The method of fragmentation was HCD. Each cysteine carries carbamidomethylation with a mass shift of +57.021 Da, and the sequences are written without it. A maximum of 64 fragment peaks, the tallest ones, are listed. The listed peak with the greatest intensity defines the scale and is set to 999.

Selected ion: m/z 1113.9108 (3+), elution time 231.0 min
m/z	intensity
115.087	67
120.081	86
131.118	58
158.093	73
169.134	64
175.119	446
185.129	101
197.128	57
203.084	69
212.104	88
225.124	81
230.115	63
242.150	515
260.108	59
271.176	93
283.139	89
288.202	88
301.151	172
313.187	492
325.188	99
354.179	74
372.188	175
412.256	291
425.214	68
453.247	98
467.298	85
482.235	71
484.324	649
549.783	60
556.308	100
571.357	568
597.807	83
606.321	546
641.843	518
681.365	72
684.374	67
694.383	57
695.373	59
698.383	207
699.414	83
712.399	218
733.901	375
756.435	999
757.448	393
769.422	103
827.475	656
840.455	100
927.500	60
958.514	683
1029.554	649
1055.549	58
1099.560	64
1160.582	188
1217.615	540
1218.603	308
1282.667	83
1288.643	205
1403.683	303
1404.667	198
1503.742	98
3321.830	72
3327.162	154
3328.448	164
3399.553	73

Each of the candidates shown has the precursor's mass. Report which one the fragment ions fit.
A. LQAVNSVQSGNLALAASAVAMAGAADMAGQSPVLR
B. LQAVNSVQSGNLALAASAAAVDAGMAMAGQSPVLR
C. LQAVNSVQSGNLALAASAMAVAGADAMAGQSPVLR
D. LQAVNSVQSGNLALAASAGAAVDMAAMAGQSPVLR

LQAVNSVQSGNLALAASAAAVDAGMAMAGQSPVLR, labeled B.

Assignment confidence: almost certain
Peak identities: [(175.119, "y1"), (288.202, "y2"), (484.324, "y4"), (571.357, "y5"), (699.414, "y6"), (756.435, "y7"), (827.475, "y8"), (958.514, "y9"), (1029.554, "y10"), (1160.582, "y11"), (1217.615, "y12"), (1288.643, "y13"), (1403.683, "y14"), (242.150, "b2"), (313.187, "b3"), (412.256, "b4"), (712.399, "b7"), (840.455, "b8"), (927.500, "b9"), (1282.667, "b13"), (158.093, "y1-NH3"), (271.176, "y2-NH3"), (467.298, "y4-NH3"), (225.124, "b2-NH3"), (694.383, "b7-H2O"), (695.373, "b7-NH3"), (169.134, "internal PV-CO"), (185.129, "internal LA"), (197.128, "internal PV"), (203.084, "internal MA"), (212.104, "internal AAS-H2O"), (230.115, "internal AAS"), (260.108, "internal AGM"), (283.139, "internal VNS-H2O"), (301.151, "internal VNS"), (372.188, "internal AVNS")]